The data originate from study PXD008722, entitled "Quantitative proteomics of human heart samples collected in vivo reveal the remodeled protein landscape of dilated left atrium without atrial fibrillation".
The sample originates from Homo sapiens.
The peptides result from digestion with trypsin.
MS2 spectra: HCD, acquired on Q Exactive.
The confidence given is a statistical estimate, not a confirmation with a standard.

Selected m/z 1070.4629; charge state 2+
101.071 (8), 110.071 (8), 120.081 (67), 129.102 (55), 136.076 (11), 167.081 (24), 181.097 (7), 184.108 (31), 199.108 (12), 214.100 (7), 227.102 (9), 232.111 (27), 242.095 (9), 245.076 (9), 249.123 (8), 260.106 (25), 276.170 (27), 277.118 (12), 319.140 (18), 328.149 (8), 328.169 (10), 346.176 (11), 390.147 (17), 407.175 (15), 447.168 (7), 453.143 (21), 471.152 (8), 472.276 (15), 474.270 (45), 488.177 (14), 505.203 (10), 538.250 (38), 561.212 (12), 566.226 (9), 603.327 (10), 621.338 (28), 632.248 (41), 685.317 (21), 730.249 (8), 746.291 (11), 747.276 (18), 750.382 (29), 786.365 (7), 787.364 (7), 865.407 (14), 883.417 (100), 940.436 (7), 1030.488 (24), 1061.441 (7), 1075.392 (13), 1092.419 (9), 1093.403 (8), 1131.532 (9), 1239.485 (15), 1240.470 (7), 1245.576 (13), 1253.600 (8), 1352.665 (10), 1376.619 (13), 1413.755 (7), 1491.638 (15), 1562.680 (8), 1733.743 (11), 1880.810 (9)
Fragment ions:
* 538.250 = y4
* 685.317 = y5
* 786.365 = y6
* 883.417 = y7
* 1030.488 = y8
* 1131.532 = y9
* 1245.576 = y10
* 1376.619 = y11
* 1491.638 = y12
* 1562.680 = y13
* 1733.743 = y15
* 1880.810 = y16
* 260.106 = b2
* 407.175 = b3
* 245.076 = y2-H2O
* 865.407 = y7-H2O
* 242.095 = b2-H2O
* 390.147 = b3-NH3
* 447.168 = b4-NH3
* 561.212 = b5-NH3
* 632.248 = b6-NH3
* 746.291 = b7-H2O
* 747.276 = b7-NH3
* 1092.419 = b10-H2O
* 1093.403 = b10-NH3
* 1239.485 = b11-H2O
* 1240.470 = b11-NH3
* 101.071 = a1
* 232.111 = a2
* 181.097 = int(PT-H2O)
* 199.108 = int(PT)
* 249.123 = int(TF)
* 276.170 = int(FK)
* 277.118 = int(FE)
* 319.140 = int(FGN)
* 346.176 = int(TFP)
* 474.270 = int(PTFK)
* 621.338 = int(PTFKF)
* 750.382 = int(PTFKFE)
* 120.081 = immonium F
Proposed peptide: QMFGNADMNTFPTFKFED
Chance of being right: 99%
Molecular formula: C96H134N22O30S2
Intensity explained: 71%
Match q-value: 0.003
From protein: ATP synthase peripheral stalk subunit F6, mitochondrial (ATP5PF, P18859)
Protein positions: 80-97
Protein's organism: Homo sapiens
Order taken from the database: Q1-M2, G4-N5, K15-D18